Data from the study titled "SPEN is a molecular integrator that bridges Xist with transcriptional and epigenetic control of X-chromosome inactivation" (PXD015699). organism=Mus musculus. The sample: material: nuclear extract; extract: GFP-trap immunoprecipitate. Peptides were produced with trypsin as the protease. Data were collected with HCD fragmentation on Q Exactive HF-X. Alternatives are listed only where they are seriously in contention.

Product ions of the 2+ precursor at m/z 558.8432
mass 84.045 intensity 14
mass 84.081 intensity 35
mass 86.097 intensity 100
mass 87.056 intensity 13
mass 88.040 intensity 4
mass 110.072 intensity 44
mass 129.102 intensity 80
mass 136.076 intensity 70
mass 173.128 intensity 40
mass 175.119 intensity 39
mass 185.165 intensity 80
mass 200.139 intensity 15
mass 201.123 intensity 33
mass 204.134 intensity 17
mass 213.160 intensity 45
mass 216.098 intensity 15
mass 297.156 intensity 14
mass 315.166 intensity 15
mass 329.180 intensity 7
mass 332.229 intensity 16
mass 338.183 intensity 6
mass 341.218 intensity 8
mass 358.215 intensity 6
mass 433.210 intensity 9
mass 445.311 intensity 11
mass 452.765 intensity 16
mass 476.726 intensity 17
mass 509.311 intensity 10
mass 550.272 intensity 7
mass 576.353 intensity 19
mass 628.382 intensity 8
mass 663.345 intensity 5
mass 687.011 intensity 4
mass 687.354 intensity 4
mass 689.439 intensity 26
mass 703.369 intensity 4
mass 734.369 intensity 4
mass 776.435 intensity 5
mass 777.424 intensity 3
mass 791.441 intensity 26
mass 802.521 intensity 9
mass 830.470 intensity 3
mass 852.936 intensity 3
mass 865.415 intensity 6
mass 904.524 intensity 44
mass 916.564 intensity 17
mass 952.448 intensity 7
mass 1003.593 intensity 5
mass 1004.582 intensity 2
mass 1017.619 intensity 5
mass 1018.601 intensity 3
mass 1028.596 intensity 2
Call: VTNLLMLKGK (good, 85%); alternatively VTNILMLKGK (speculative, 10%)
Theoretical neutral mass: 1115.6737 Da
Cleavages seen: 8 of 9
Measured neutral mass: 1115.672 Da
Order taken from the database: G9-K10
Ion assignments for the first candidate: L/I immonium at 86.097, y1-H2O at 129.102, a2 at 173.128, K-NH3 immonium at 84.081, b2 at 201.123, y6 at 689.439, y5 at 576.353, y8 at 916.564, y2 at 204.134, y3 at 332.229, b3 at 315.166, b3-H2O at 297.156, N immonium at 87.056, y4 at 445.311, y9++ at 509.311, y7 at 802.521, int NLL at 341.218, int TNL at 329.180, int LLM at 358.215, y9 at 1017.619